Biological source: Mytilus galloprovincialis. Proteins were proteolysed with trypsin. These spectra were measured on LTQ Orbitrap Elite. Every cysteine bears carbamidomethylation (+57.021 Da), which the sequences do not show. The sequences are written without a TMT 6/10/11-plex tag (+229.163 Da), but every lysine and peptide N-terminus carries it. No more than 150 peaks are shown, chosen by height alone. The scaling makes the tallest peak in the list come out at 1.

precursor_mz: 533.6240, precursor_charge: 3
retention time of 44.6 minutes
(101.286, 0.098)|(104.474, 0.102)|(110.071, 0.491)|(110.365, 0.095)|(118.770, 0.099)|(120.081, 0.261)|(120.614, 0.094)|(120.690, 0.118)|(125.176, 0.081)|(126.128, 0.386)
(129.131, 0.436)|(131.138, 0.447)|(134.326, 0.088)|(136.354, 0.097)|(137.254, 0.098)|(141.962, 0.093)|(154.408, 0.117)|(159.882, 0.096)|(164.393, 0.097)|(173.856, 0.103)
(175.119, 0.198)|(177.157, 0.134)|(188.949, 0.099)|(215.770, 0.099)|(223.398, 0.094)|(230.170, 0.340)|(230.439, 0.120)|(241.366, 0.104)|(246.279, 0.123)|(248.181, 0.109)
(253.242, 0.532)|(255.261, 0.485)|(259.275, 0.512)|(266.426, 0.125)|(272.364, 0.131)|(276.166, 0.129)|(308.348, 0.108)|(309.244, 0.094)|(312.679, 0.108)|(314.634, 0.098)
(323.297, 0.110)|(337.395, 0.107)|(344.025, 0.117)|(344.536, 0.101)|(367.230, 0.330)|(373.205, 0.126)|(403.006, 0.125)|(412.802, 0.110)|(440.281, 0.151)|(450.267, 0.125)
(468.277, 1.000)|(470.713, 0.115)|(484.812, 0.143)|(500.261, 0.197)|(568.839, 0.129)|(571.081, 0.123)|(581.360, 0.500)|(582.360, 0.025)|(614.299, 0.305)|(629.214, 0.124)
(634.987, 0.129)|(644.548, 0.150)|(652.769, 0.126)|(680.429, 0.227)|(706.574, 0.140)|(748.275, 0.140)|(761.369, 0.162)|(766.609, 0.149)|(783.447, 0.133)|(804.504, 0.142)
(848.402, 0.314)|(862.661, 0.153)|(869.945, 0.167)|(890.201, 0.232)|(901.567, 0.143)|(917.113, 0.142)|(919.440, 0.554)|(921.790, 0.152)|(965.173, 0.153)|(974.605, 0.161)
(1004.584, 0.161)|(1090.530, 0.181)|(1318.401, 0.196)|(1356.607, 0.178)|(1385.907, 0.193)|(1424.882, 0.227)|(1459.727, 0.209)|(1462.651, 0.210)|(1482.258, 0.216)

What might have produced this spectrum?
HTIVASFNHSTR
Reliability: very strong

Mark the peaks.
175.119 [y1], 276.166 [y2], 500.261 [y4], 614.299 [y5], 761.369 [y6], 848.402 [y7], 919.440 [y8], 367.230 [b1], 468.277 [b2], 581.360 [b3], 680.429 [b4], 450.267 [b2-H2O], 440.281 [a2], 110.071 [imm. H], 120.081 [imm. F], 230.170 [intact tag], 126.128 [tag reporter], 129.131 [tag reporter], 131.138 [tag reporter], 582.360 [b3 M+1]

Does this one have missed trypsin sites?
Missed sites: 0.

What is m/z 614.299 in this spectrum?
The m/z 614.299 peak is y5, meaning the last 5 residues (NHSTR), charge 1+.

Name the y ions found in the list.
y1, y2, y4, y5, y6, y7 and y8.

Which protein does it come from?
EF-hand domain-containing protein (MGAL_10B077655, A0A8B6E1Q4), residues 73 to 84; it is shared, with other genes numbering 2.